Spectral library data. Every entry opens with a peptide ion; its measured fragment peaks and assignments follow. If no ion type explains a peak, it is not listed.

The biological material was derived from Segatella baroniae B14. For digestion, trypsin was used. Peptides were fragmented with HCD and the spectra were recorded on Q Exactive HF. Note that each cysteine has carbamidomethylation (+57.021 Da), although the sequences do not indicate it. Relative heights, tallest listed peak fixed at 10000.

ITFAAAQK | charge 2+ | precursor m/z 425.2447
74.061: 259 immonium T
84.045: 131 immonium Q-NH3
84.081: 335 immonium K-NH3
86.097: 10000 immonium L/I
101.071: 406 immonium Q
120.081: 2480 immonium F
129.102: 657 y1-H2O
130.086: 199 y1-NH3
143.081: 280 internal-AA
147.113: 526 y1
187.144: 3501 a2
191.118: 502 internal-FA-CO
197.128: 521 b2-H2O
200.103: 427 internal-AQ
214.118: 194 internal-AAA
215.139: 1423 b2
219.113: 567 internal-FA
221.128: 714 internal-TF-CO
231.114: 123 internal-TF-H2O
249.123: 320 internal-TF
257.160: 566 y2-H2O
258.144: 854 y2-NH3
271.140: 259 internal-AAQ
275.171: 931 y2
290.149: 743 internal-FAA
318.180: 142 y6^2+
320.160: 334 internal-TFA
329.182: 106 y3-NH3
342.177: 197 internal-AAAQ
344.197: 229 b3-H2O
346.209: 997 y3
361.186: 412 internal-FAAA
391.197: 236 internal-TFAA
400.218: 101 y4-NH3
417.246: 1159 y4
488.282: 1533 y5
635.351: 1785 y6
736.398: 922 y7
Est. probability: 0.99

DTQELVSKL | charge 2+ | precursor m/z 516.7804
72.081: 3882 immonium V
74.061: 391 immonium T
84.045: 1287 immonium E-H2O
84.081: 1660 immonium K-NH3
86.097: 10000 immonium L/I
88.040: 862 a1
101.071: 2070 immonium Q
102.055: 503 immonium E
132.102: 621 y1
189.087: 3171 a2
198.124: 540 internal-SK-H2O
199.071: 1837 b2-H2O
216.134: 4006 internal-SK
217.081: 1515 b2
230.113: 510 internal-TQ
240.097: 369 internal-QE-H2O
243.133: 451 internal-EL
258.108: 955 internal-QE
260.196: 1764 y2
315.201: 462 internal-VSK
327.130: 1086 b3-H2O
345.139: 505 b3
347.228: 2952 y3
371.191: 735 internal-QEL
399.739: 1144 y7-H2O^2+
446.296: 1750 y4
456.168: 424 b4-H2O
474.181: 1351 b4
507.777: 351 parent-H2O^2+
559.380: 1196 y5
569.256: 348 b5-H2O
587.266: 393 b5
670.416: 333 y6-H2O
688.425: 1237 y6
Est. probability: 0.99

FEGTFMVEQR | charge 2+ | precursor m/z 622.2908
102.055: 556 immonium E
120.081: 10000 immonium F
158.092: 290 y1-NH3
159.076: 243 internal-GT
175.119: 1604 y1
201.123: 346 internal-VE-CO
229.117: 293 internal-VE
249.123: 6338 a2
251.121: 177 internal-FM-CO
277.118: 2974 b2
279.117: 189 internal-FM
286.150: 572 y2-NH3
303.177: 2238 y2
306.145: 196 a3
334.139: 917 b3
417.176: 701 b4-H2O
432.219: 1553 y3
435.187: 202 b4
475.232: 256 y8-H2O^2+
514.259: 249 y4-NH3
531.287: 2515 y4
662.327: 3372 y5
809.396: 3406 y6
910.444: 1014 y7
949.455: 735 y8-H2O
967.465: 7271 y8
1078.498: 459 y9-H2O
1096.508: 1141 y9
Est. probability: 0.99